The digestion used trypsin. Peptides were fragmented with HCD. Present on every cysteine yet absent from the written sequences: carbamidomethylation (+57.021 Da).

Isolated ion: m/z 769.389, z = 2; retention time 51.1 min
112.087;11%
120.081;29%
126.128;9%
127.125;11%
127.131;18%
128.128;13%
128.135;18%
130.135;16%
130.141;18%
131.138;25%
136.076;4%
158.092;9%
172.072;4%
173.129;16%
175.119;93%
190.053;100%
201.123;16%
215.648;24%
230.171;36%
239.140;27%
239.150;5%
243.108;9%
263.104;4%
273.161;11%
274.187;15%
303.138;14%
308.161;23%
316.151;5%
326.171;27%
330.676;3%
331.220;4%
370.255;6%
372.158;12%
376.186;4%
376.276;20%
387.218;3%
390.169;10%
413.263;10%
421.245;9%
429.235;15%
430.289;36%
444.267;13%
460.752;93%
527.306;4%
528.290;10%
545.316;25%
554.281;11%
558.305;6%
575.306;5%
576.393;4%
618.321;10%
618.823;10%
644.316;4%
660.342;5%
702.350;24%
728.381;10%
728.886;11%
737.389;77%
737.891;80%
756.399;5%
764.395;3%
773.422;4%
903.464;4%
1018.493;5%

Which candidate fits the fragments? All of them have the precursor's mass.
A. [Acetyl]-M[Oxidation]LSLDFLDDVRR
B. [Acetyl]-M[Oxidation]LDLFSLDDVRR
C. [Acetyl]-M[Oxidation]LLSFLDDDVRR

Which one? A, [Acetyl]-M[Oxidation]LSLDFLDDVRR. Matched b and y ions stand at 12 for A, 10 for B and 8 for C.

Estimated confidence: near certain, 99%
Assigned peaks:
112.087: immonium R-NH3
120.081: immonium F
158.092: y1-NH3+
173.129: int(LS-CO)
175.119: y1+
190.053: b1+
201.123: int(LS)
239.140: b2-CH4SO+
263.104: int(DF)
303.138: b2+
316.151: int(SLD)
326.171: b3-CH4SO+
331.220: y2+
372.158: b3-H2O+
376.186: int(LDF)
387.218: y6++
390.169: b3+
413.263: y3-NH3+
429.235: int(LSLD)
430.289: y3+
460.752: y7++
527.306: y4-H2O+
528.290: y4-NH3+
545.316: y4+
554.281: b5-CH4SO+
618.321: y10++
618.823: y10++ isotope
660.342: y5+
737.389: p-CH4SO++
737.891: p-CH4SO++ isotope
756.399: y6-NH3+
773.422: y6+
903.464: y7-NH3+
1018.493: y8-NH3+